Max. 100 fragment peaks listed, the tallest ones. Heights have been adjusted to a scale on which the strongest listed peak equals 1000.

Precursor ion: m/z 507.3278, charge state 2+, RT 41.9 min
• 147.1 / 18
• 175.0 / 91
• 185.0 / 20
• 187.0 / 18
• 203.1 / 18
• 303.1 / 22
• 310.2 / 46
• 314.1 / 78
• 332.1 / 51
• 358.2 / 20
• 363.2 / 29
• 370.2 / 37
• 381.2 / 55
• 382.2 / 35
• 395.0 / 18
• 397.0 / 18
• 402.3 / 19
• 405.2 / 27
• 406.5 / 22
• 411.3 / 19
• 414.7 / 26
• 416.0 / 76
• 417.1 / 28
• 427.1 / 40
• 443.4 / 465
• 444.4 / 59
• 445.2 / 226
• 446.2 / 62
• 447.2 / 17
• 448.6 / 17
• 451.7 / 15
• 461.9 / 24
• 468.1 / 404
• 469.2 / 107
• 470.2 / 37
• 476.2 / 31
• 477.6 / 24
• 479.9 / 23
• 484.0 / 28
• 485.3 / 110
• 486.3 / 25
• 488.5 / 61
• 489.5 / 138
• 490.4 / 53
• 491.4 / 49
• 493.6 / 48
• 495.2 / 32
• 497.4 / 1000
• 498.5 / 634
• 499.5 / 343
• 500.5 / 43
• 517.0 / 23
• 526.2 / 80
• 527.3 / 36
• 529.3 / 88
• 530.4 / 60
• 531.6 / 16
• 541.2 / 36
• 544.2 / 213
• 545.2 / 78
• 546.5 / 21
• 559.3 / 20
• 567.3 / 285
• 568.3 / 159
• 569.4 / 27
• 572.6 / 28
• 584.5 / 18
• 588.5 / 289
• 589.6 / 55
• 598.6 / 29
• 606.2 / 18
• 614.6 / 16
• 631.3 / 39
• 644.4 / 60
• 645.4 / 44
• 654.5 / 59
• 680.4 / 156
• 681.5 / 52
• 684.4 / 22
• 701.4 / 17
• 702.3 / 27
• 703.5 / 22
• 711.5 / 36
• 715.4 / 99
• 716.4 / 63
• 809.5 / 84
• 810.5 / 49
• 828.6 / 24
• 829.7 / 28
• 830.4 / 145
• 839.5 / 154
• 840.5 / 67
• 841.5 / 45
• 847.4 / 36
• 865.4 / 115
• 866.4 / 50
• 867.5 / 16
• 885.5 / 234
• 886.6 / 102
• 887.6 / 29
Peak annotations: y1 (175.0), y2 (303.1), y4 (529.3), y5 (644.4), y6 (715.4), y7 (828.6), y8 (885.5), y8^2 (443.4), b4 (370.2), b5 (485.3), b7 (711.5), b8 (839.5), b5-NH3 (468.1), b5-NH3 iso1 (469.2), b5 iso1 (486.3), b8 iso1 (840.5), y8 iso1 (886.6)
Leading candidate: KGIADILKR
Est. probability: 99%
Alternatives: none found
Mods: none; Theoretical neutral mass: 1012.6393 Da; Cleavages seen: 7 of 8; Protein match: Small ribosomal subunit protein uS8 (rpsH, Q8E7S7); Residues: 34-42; Taxon: Streptococcus agalactiae; Measured neutral mass: 1012.641 Da; Residues whose order the peaks leave open: none

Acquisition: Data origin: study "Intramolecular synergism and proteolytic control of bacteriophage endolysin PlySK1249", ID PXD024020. Species listed for the study: Streptococcus agalactiae FSL S3-026 and Streptococcus dysgalactiae subsp. equisimilis SK1249. Protein digestion was performed with trypsin. Fragments were measured at unit resolution, so match them within 0.5 m/z.